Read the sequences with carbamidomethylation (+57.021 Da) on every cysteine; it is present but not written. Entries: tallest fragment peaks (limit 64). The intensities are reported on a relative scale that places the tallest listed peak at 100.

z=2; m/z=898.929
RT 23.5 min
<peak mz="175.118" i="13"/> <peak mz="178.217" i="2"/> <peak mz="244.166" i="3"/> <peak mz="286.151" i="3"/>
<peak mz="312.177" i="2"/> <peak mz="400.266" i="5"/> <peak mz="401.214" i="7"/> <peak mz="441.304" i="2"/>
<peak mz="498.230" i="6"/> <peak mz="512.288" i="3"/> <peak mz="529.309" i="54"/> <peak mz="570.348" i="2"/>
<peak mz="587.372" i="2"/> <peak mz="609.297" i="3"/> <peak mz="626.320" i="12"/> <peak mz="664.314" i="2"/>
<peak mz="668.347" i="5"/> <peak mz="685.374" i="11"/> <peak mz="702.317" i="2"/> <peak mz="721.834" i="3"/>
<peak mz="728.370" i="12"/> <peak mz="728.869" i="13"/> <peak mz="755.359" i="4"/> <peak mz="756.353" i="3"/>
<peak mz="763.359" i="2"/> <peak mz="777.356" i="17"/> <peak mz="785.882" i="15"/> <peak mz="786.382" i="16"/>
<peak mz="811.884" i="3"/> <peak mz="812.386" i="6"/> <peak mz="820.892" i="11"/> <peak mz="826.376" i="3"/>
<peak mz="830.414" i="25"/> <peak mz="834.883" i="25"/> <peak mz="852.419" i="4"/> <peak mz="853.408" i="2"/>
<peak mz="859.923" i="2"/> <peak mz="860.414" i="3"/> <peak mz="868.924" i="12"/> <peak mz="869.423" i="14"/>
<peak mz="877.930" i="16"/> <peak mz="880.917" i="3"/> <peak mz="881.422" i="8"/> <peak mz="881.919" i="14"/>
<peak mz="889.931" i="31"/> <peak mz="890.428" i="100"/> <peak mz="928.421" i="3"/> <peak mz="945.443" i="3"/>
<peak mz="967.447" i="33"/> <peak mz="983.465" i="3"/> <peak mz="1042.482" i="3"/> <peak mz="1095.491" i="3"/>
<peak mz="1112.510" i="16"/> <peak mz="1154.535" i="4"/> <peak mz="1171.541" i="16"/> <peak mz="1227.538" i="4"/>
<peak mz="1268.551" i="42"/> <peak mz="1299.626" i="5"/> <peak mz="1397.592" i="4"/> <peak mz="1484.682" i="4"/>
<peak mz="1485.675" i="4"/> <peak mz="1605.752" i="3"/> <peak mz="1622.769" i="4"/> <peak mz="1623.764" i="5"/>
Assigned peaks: 244.166: y2+ +PK, 400.266: y3+ +R, 529.309: y4+ +E, 830.414: y6+ +WD, 945.443: y7+ +D, 1171.541: y9+ +PE, 1299.626: y10+ +K, 728.370: y11++ +R, 785.882: y12++ +D, 498.230: b4+, 626.320: b5+ +K, 852.419: b7+ +PE, 967.447: b8+ +D, 1268.551: b10+ +WD, 1397.592: b11+ +E, 777.356: b12++ +R, 512.288: y4-NH3+, 928.421: y7-NH3+, 609.297: b5-NH3+, 889.931: precursor-H2O++, 286.151: int. ER, 728.869: y11++ 13C, 786.382: y12++ 13C
Peptide: PEDRKPEDWDERPK
Posterior probability: 99%
Runners-up: nothing close
Calculated monoisotopic mass: 1795.8489 Da; Explained intensity: 49%; Cleavages seen: 9 of 13; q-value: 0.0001; From protein: Calnexin (CANX, P27824); Position in protein: 279-292; Species: Homo sapiens; Precursor neutral mass: 1795.843 Da; Peptide ends: one end was not made by the enzyme

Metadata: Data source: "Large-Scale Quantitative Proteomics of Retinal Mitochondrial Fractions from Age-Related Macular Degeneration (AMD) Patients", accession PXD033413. Sample organism: Homo sapiens. Experimental condition: material: retinal pigment epithelium, organelle-enriched fraction; clinical group: early AMD (Minnesota Grading System stage 2). Enzyme: trypsin. Instrument used: Orbitrap Fusion Lumos.